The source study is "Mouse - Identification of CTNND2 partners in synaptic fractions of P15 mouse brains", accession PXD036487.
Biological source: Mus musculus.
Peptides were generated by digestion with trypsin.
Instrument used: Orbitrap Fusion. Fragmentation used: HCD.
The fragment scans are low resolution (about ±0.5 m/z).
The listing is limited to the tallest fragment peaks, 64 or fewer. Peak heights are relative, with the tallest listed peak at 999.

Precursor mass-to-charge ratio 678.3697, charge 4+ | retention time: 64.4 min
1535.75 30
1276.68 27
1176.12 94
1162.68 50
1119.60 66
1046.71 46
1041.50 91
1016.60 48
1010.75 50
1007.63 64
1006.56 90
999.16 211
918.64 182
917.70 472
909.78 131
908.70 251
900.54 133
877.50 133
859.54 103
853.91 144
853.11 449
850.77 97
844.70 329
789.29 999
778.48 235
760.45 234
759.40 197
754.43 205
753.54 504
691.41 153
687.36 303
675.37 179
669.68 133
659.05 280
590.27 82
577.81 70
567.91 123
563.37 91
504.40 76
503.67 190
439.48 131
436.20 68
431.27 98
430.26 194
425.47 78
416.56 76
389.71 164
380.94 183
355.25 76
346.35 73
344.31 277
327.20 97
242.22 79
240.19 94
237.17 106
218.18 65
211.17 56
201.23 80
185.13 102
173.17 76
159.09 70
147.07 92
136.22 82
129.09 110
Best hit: KAHVLAASVEQATQNFLEKGEQIAK [90%]
Modified residues: none; Elemental formula: C119H196N34O38; Theoretical neutral mass: 2709.4450 Da; Precursor mass error: +1.7 ppm; Explained intensity: 52%; Cleavages seen: 11 of 24; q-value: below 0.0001; Protein match: Catenin alpha-2 (Ctnna2, Q61301); Position in protein: 56-80; Organism: Mus musculus
Marked peaks: 129.09 is y1-H2O | 147.07 is y1 | 201.23 is y2-NH3 | 218.18 is y2 | 346.35 is b7++ | 389.71 is b8++ | 436.20 is b4 | 439.48 is b9++ | 503.67 is b10++ | 567.91 is b11++ | 691.41 is b7 | 753.54 is y13++ | 759.40 is y21+++ | 760.45 is b8-H2O | 778.48 is b8 | 789.29 is y14++ | 853.11 is y15++ | 859.54 is b9-H2O | 877.50 is b9 | 908.70 is y16-H2O++ | 917.70 is y16++ | 1006.56 is b10 | 1007.63 is b10 isotope | 1010.75 is y18++ | 1162.68 is y10 | 1276.68 is y11